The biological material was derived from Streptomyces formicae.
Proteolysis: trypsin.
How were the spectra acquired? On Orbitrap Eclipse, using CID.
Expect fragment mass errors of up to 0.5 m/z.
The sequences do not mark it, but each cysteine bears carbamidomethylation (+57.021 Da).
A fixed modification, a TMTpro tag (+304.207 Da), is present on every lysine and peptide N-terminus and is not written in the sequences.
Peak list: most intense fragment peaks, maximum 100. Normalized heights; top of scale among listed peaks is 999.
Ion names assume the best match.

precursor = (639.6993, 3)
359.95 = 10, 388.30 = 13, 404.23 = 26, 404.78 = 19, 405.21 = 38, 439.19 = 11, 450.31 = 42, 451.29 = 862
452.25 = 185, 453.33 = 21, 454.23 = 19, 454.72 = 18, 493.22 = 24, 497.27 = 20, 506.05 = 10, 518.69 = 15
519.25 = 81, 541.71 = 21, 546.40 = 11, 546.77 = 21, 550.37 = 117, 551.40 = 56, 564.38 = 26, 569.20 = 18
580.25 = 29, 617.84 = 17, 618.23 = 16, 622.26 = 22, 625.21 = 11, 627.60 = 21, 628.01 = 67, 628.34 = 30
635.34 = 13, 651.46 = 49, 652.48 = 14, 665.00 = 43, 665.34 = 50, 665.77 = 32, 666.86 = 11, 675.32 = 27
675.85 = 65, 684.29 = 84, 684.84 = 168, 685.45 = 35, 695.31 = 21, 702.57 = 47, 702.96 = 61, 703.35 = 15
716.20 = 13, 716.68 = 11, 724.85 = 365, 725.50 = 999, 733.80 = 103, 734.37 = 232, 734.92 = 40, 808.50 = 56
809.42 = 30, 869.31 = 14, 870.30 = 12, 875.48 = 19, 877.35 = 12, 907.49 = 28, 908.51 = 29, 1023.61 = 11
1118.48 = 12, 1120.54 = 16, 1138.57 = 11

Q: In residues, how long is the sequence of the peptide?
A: Number of residues: 12.

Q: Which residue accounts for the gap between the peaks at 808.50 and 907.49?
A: For a gap of 98.99, the match is valine (V), with residue mass 99.07.

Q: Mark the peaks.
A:
y1: 451.29
y2: 550.37
y3: 651.46
b1: 404.23
b4: 695.31
b5: 808.50
b6: 907.49
b10^2: 684.84
b11^2: 734.37
b11-18^2: 724.85
y1 iso1: 452.25
y2 iso1: 551.40
y3 iso1: 652.48
b5 iso1: 809.42

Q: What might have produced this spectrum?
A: VSFGIVDDETVK
Certainty: secure, 99%
Alternative assignments: nothing close

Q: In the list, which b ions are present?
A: b1, b4, b5, b6, b10 and b11.

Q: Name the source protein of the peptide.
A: Nucleoside ABC transporter, periplasmic nucleoside-binding protein (KY5_5018, A0A291QET9), residues 125 to 136.